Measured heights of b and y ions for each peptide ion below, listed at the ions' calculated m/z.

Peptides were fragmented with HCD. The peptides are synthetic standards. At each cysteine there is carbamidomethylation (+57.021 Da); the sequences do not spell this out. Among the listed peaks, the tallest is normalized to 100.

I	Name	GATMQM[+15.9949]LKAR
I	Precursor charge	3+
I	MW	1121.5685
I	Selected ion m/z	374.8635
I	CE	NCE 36
n,m/z,intensidad,asignación
1,129.07,24,b2
2,175.12,100,y1
3,230.11,6,b3
4,244.17,8,y4++
5,246.16,54,y2
6,374.25,64,y3
7,447.24,6,y7++
8,487.34,57,y4
9,634.37,8,y5
10,762.43,10,y6
//

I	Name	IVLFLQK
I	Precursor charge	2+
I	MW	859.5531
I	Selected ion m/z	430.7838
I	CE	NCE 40
n,m/z,intensidad,asignación
1,147.11,29,y1
2,213.16,100,b2
3,275.17,60,y2
4,326.24,5,b3
5,374.24,25,y6++
6,388.26,66,y3
7,473.31,4,b4
8,535.32,44,y4
9,648.41,36,y5
10,747.48,9,y6
//

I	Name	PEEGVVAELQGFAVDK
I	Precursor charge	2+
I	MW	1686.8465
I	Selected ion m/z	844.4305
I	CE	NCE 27
n,m/z,intensidad,asignación
1,147.11,12,y1
2,227.10,67,b2
3,262.14,28,y2
4,356.15,61,b3
5,361.21,15,y3
6,413.17,41,b4
7,432.25,23,y4
8,512.24,90,b5
9,579.31,8,y5
10,588.82,1,y11++
11,611.30,54,b6
12,636.34,34,y6
13,682.34,19,b7
14,731.38,4,y14++
15,764.39,22,y7
16,795.90,2,y15++
17,811.38,18,b8
18,877.48,29,y8
19,924.47,10,b9
20,1006.52,43,y9
21,1052.53,9,b10
22,1077.56,94,y10
23,1109.55,4,b11
24,1176.63,100,y11
25,1256.62,4,b12
26,1275.69,10,y12
27,1327.65,5,b13
28,1332.72,23,y13
29,1426.72,5,b14
30,1461.76,28,y14
31,1541.75,4,b15
32,1590.80,5,y15
//